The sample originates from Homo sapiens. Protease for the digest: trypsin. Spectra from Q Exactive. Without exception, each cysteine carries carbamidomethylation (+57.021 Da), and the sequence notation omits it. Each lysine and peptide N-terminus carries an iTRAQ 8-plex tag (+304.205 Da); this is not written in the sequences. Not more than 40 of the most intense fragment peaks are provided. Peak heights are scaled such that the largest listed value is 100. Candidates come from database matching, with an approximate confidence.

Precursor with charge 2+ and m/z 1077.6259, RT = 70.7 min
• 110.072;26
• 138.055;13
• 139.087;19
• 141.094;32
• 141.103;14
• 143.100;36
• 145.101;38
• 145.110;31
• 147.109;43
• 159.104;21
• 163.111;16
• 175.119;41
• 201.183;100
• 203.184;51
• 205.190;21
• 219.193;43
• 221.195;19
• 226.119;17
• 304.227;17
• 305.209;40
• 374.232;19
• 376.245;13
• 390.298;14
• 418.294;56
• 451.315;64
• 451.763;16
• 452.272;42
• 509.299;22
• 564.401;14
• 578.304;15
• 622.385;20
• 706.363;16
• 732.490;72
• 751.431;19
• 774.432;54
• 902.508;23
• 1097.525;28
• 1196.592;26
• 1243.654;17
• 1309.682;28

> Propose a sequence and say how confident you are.
- FGLEGCEVLIPALK, probability 99%

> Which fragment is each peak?
732.490 is y4, 451.315 is y1, 1097.525 is b7, 1309.682 is b9, 1196.592 is b8, 509.299 is b2, 622.385 is b3, 751.431 is b4, 564.401 is y2